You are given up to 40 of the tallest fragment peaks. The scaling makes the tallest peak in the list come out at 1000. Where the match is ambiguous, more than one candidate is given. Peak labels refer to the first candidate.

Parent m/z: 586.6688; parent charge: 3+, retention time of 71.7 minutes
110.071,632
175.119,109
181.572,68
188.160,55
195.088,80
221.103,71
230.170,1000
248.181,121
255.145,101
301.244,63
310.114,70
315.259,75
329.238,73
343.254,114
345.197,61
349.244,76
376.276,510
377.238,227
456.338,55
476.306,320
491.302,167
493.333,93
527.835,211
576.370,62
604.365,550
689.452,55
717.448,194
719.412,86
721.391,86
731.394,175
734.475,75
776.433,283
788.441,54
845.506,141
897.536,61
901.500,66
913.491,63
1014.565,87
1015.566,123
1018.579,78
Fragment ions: H immonium = 110.071, int HG = 195.088, cleaved tag = 230.170, int HGD = 310.114, a1 = 349.244, y1 = 376.276, b1 = 377.238, b2 = 476.306, y2 = 491.302, a3 = 576.370, b3 = 604.365, a4 = 689.452, b4 = 717.448, y4 = 719.412, y5 = 776.433, b5 = 845.506, y6 = 913.491
Top candidate: [TMT6plex]-FVQLQHGDIDK[TMT6plex]
Chance of being right: 0.99
Modified residues: a TMT 6/10/11-plex tag on the N-terminus and a TMT 6/10/11-plex tag on K11
Elemental formula: C74[13C]8H130N18[15N]2O22
Precursor mass error: -1.8 ppm
Explained intensity: 69%
Bonds covered: 9 of 10
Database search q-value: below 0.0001
Organism: Mus musculus
Observed mass: 1756.985 Da
Residues the ladder does not order: D8-I9

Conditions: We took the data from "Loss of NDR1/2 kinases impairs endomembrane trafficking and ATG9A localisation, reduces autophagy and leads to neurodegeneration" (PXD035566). Organism(s): Mus musculus. Sample details: strain: C57BL/6J background; material: hippocampus; time: postnatal day 20; extract: total proteome (phospho-enrichment flow-through), high-pH reversed-phase fraction; tmt mix: 5 control and 5 Ndr1/2 double knockout hippocampi; fraction: high-pH fraction 4. Proteolytic enzyme: trypsin. These are HCD spectra acquired on Orbitrap Eclipse.